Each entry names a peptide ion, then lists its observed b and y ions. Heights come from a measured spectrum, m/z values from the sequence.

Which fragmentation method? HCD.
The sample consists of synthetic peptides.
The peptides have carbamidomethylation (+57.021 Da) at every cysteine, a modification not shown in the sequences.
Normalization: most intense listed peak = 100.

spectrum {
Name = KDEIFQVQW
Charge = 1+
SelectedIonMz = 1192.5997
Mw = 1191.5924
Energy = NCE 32
|m/z|Height|Annotation|
|---|---|---|
|244.1292|22.00|b2|
|333.1557|18.01|y2|
|373.1718|24.00|b3|
|432.2242|7.00|y3|
|486.2558|32.01|b4|
|560.2827|6.00|y4|
|633.3243|36.01|b5|
|707.3511|6.00|y5|
|761.3828|62.01|b6|
|860.4512|100.00|b7|
|988.5098|40.99|b8|
}

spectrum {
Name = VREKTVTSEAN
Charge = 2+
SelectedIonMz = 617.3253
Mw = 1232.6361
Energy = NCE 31
|m/z|Height|Annotation|
|---|---|---|
|133.0608|38.99|y1|
|204.0979|40.99|y2|
|256.1768|6.00|b2|
|333.1405|7.00|y3|
|357.2189|2.00|b6²⁺|
|385.2194|4.00|b3|
|407.7427|6.00|b7²⁺|
|420.1725|10.00|y4|
|451.2587|9.00|b8²⁺|
|513.3143|13.00|b4|
|515.7800|54.98|b9²⁺|
|521.2202|12.00|y5|
|551.2986|100.00|b10²⁺|
|567.7911|1.00|y10²⁺|
|614.3621|9.00|b5|
|620.2886|3.00|y6|
|713.4304|34.01|b6|
|721.3363|2.00|y7|
|814.4781|21.00|b7|
|849.4312|1.00|y8|
|901.5101|13.00|b8|
|978.4738|1.00|y9|
|1030.5527|26.00|b9|
|1101.5898|15.00|b10|
}

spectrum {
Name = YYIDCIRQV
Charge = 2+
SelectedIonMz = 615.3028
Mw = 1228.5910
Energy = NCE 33
|m/z|Height|Annotation|
|---|---|---|
|327.1339|28.00|b2|
|402.2459|10.00|y3|
|515.3300|7.00|y4|
|675.3607|35.01|y5|
|790.3876|75.98|y6|
|903.4717|100.00|y7|
|984.4608|2.00|b7|
|1066.5350|18.01|y8|
}